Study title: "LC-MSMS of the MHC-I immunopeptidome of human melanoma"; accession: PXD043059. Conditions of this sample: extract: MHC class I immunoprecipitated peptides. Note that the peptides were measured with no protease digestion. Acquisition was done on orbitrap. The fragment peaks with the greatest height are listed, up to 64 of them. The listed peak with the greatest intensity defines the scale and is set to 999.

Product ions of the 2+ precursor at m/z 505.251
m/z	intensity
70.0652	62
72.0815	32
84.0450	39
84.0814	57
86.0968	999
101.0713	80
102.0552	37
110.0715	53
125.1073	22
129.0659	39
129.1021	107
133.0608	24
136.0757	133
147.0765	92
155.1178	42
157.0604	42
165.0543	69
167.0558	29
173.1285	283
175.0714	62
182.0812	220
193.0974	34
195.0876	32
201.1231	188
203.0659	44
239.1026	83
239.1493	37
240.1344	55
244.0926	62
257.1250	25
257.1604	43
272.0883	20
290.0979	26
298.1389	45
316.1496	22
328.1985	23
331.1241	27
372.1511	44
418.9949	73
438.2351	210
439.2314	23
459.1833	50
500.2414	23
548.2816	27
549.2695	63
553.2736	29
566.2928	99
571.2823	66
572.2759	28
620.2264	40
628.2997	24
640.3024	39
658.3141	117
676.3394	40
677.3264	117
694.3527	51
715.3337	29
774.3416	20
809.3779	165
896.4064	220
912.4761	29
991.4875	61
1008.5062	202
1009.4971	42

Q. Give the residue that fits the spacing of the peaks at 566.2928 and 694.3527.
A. That is a gap of 128.0599, so it matches glutamine (Q) (residue mass 128.0586).

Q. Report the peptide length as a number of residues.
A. Residues: 9.

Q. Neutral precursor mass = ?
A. Subtract 1.00728 from the m/z and multiply the result by 2: 1008.487 Da.

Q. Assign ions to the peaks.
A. 84.0450: immonium Q-NH3; 84.0814: immonium K-NH3; 86.0968: immonium L/I; 101.0713: immonium Q; 129.0659: int(AG); 136.0757: immonium Y; 173.1285: a2; 175.0714: int(SD-CO); 182.0812: y1; 201.1231: b2; 203.0659: int(SD); 239.1026: y2; 244.0926: int(DQ); 257.1250: int(QQ); 257.1604: int(QK); 298.1389: b3-H2O; 316.1496: b3; 328.1985: int(QKA); 331.1241: int(SDQ); 372.1511: int(DQQ); 438.2351: y4; 459.1833: int(SDQQ); 549.2695: y5-NH3; 566.2928: y5; 677.3264: y6-NH3; 694.3527: y6; 809.3779: y7; 896.4064: y8; 1009.4971: precursor

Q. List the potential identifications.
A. LSDQQKAGY (0.99)

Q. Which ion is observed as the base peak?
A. The ion at m/z 86.0968 is immonium L/I, corresponding to the immonium ion of leucine or isoleucine.